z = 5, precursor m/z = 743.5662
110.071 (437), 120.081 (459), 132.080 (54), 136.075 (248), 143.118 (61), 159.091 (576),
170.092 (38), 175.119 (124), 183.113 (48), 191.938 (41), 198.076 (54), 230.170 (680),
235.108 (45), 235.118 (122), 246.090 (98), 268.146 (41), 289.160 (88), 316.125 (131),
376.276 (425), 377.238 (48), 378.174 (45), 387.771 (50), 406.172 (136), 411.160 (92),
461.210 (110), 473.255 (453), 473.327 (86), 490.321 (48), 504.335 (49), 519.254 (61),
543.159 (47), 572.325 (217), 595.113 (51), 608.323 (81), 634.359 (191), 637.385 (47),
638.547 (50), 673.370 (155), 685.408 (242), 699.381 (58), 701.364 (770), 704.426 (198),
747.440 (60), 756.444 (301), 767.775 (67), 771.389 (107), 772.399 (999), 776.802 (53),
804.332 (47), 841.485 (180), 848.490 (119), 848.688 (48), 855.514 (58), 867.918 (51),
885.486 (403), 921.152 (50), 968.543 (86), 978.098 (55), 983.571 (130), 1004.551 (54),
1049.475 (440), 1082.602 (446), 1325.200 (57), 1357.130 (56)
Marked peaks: immonium H (110.071); immonium F (120.081); immonium W (159.091); cleaved tag (230.170); int PH (235.118); int NM (246.090); int WE (316.125); y(1) (376.276); int ASDH (411.160); b(2) (473.255); b(3) (572.325); y(3) (634.359); a(4) (673.370); b(4) (701.364); y(4) (747.440); b(5) (772.399); y(5) (848.490); b(6) (885.486); y(7) (1082.602)
Match: (tmt)-QDVEALWENMAVIDC(cam)FASDHAPHTLEEK(tmt)
Reliability: very likely
Monoisotopic mass: 3712.7907 Da | Intensity explained: 63% | Backbone bonds with an ion: 10 of 27 | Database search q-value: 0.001 | Source protein: Multifunctional protein CAD (CAD, P27708) | Neutral mass: 3712.795 Da | Residues whose order the peaks leave open: Q1-D2, W7-A21, P22-H23

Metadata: organism=Homo sapiens. Sample conditions: strain: hiPSC-derived retinal pigment epithelium (from IMR-90 fibroblast iPSCs); material: cells. Enzyme: trypsin. Source instrument: Q Exactive. Fragments with a clear isotope pattern were recalculated as singly charged ions.